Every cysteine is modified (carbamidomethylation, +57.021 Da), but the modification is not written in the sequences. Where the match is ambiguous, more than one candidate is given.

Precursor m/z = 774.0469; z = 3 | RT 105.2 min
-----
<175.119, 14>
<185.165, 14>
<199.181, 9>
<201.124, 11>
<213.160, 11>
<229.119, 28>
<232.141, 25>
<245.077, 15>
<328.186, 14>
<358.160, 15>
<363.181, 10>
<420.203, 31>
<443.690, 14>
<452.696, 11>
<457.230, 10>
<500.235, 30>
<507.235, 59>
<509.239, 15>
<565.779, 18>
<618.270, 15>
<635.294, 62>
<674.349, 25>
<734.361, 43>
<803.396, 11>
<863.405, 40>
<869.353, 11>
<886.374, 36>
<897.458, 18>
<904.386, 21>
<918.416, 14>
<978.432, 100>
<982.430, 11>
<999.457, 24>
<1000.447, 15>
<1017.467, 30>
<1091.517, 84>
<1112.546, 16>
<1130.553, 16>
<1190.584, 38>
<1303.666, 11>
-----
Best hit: QLCDQTGTLLVLDEVQSGMGR (0.99)
Mods: only the fixed ones
Calculated monoisotopic mass: 2319.1199 Da
Precursor error: -0.4 ppm
Protein match: Acetylornithine aminotransferase (argD, A1B3N9)
Location: 202-222
Taxon: Paracoccus denitrificans
Measured neutral mass: 2319.119 Da
Explained peaks:
-----
<175.119, 14> <y1+>
<185.165, 14> <int LV-CO>
<199.181, 9> <?>
<201.124, 11> <int LD-CO>
<213.160, 11> <int LV>
<229.119, 28> <int LD>
<232.141, 25> <y2+>
<245.077, 15> <int DE>
<328.186, 14> <int VLD>
<358.160, 15> <int LDE>
<363.181, 10> <y3+>
<420.203, 31> <y4+>
<443.690, 14> <?>
<452.696, 11> <?>
<457.230, 10> <int VLDE>
<500.235, 30> <?>
<507.235, 59> <y5+>
<509.239, 15> <?>
<565.779, 18> <?>
<618.270, 15> <y6-NH3+>
<635.294, 62> <y6+>
<674.349, 25> <?>
<734.361, 43> <y7+>
<803.396, 11> <?>
<863.405, 40> <y8+>
<869.353, 11> <?>
<886.374, 36> <b8-H2O+>
<897.458, 18> <?>
<904.386, 21> <b8+>
<918.416, 14> <?>
<978.432, 100> <y9+>
<982.430, 11> <?>
<999.457, 24> <b9-H2O+>
<1000.447, 15> <b9-NH3+>
<1017.467, 30> <b9+>
<1091.517, 84> <y10+>
<1112.546, 16> <b10-H2O+>
<1130.553, 16> <b10+>
<1190.584, 38> <y11+>
<1303.666, 11> <y12+>
-----

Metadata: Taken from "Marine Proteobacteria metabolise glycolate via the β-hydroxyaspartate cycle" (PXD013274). The sample under study is from Paracoccus denitrificans PD1222. Conditions of this sample: strain: PD1222; material: cells; time: mid-exponential phase; extract: SDS lysate, tryptic peptides (SP3). Digestion: trypsin. Source instrument: Q Exactive.